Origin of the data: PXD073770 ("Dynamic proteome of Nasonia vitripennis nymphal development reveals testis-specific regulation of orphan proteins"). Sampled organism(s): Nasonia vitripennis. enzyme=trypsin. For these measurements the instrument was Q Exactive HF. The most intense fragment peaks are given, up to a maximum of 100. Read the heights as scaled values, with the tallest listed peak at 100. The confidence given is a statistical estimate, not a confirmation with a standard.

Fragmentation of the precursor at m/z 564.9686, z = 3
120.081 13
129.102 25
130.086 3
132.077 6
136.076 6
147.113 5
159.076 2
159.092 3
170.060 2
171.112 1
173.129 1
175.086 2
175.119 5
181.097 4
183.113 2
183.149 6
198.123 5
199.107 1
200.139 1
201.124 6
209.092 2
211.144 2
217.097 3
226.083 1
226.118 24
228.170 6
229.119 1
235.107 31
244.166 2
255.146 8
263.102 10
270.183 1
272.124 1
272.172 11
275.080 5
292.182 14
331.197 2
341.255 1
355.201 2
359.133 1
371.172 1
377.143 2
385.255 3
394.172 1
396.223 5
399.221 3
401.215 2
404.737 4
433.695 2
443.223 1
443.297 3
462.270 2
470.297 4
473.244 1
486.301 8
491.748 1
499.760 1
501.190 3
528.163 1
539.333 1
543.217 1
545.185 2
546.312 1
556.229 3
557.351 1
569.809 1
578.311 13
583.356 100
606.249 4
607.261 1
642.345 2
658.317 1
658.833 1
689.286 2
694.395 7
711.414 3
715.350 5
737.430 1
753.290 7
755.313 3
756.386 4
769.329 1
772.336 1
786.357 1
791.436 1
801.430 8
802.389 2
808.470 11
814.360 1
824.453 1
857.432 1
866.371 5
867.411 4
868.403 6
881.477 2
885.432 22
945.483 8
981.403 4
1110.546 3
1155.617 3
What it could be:
1. VKIEGDNEPQPTIPR [almost certain]
Modified residues: none | Calculated monoisotopic mass: 1691.8842 Da | Mass error: -0.2 ppm | Share of listed intensity explained: 50% | From protein: Agenet-like domain-containing protein (100121281, A0A7M7HC41) | Position in protein: 346-360 | Taxon: Nasonia vitripennis | Order not shown by the fragments: V1-K2, G5-D6
Annotation: int. PT-CO (171.112), y1+ (175.119), int. PT-H2O (181.097), int. PQ-CO (198.123), int. PT (199.107), b2-NH3+ (211.144), int. PQ (226.118), b2+ (228.170), y2-NH3+ (255.146), y2+ (272.172), y5++ (292.182), b3+ (341.255), y3+ (385.255), y7-NH3++ (396.223), y7++ (404.737), b8++ (443.223), b4+ (470.297), y4+ (486.301), b9++ (491.748), y5+ (583.356), b6+ (642.345), y6-NH3+ (694.395), y6+ (711.414), b7+ (756.386), y7-NH3+ (791.436), y7+ (808.470), a8+ (857.432), b8-NH3+ (868.403), b8+ (885.432), b10+ (1110.546)